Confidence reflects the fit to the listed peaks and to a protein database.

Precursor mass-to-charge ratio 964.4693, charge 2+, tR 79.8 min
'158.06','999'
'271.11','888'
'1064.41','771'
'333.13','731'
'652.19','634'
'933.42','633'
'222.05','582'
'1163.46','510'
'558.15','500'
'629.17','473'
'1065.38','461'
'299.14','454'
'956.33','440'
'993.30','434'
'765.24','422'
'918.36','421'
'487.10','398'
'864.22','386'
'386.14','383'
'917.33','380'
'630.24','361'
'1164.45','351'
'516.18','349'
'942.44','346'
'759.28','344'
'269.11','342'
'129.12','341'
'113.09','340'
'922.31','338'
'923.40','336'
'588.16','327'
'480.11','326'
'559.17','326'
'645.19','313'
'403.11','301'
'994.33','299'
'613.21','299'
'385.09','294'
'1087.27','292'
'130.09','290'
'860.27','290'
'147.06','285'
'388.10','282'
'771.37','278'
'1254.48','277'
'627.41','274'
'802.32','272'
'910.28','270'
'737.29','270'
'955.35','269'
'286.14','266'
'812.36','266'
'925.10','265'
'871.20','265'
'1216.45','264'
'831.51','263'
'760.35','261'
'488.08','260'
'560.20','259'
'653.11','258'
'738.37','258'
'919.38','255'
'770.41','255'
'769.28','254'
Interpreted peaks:
| m/z | ion |
|---|---|
| 147.06 | y1 +K |
| 403.11 | y3 +QQ |
| 516.18 | y4 +I |
| 645.19 | y5 +E |
| 759.28 | y6 +N |
| 922.31 | y7 +Y |
| 993.30 | y8 +A |
| 1064.41 | y9 +A |
| 1163.46 | y10 +V |
| 333.13 | b2 +[+57.0215]-M[+15.9949]Q |
| 480.11 | b3 +F |
| 652.19 | b5 +GD |
| 765.24 | b6 +I |
| 864.22 | b7 +V |
| 385.09 | y3-H2O |
| 917.33 | b8-H2O |
| 737.29 | a6 |
| 955.35 | parent-H2O++ |
| 653.11 | b5 M+1 |
| 994.33 | y8 M+1 |
| 1065.38 | y9 M+1 |
| 1164.45 | y10 M+1 |
Best match: [+57.0215]-M[+15.9949]QFGDIVAAYNEIQQK
Probability: 75%
Other contenders: none
Observed mass: 1926.924 Da

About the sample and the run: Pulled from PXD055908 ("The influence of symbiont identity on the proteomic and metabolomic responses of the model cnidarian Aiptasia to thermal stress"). Sample species: Exaiptasia diaphana. Experimental condition: material: host tissue fraction (symbionts removed). Proteolytic enzyme: trypsin. The fragmentation method was HCD, and the measurements were made on Orbitrap Fusion Lumos. Fragment masses are of low resolution, good to about 0.5 m/z.